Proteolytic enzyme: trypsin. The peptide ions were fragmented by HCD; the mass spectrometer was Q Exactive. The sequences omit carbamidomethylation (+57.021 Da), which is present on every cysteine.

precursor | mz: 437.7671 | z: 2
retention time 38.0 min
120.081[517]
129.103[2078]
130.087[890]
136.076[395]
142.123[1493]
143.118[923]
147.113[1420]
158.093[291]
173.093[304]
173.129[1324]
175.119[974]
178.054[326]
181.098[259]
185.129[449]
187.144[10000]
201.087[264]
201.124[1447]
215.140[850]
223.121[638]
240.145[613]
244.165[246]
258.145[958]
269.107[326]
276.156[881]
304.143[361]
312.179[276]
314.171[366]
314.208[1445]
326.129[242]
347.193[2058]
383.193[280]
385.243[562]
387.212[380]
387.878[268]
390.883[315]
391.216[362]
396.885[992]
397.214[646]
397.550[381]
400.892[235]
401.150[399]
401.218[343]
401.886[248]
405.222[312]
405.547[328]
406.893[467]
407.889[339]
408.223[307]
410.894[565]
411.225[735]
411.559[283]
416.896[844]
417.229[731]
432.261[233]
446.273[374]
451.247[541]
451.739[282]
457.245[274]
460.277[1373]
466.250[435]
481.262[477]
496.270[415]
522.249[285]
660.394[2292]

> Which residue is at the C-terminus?
It is lysine (K).

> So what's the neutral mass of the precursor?
873.520 Da, which is the difference m/z − 1.00728 multiplied by 2.

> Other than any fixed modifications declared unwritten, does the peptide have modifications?
No, none to report.

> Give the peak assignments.
129.103 is y1-H2O+; 130.087 is y1-NH3+; 147.113 is y1+; 173.093 is int(AE-CO); 173.129 is int(IS-CO); 185.129 is int(IA); 187.144 is a2+; 201.087 is int(AE); 201.124 is int(IS); 215.140 is b2+; 258.145 is y2-H2O+; 276.156 is y2+; 314.171 is int(IAE); 314.208 is int(ISI); 347.193 is y3+; 385.243 is int(SIIA); 460.277 is y4+; 660.394 is y6+

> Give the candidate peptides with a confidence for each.
- TISIIAEK (99%)

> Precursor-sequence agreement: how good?
A theoretical m/z of 437.7658 puts the error at +2.9 ppm.

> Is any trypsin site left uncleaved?
Missed sites: 0.

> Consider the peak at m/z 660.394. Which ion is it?
The peak at m/z 660.394 is the ion y6+, which here means the last 6 residues (SIIAEK), charge 1+.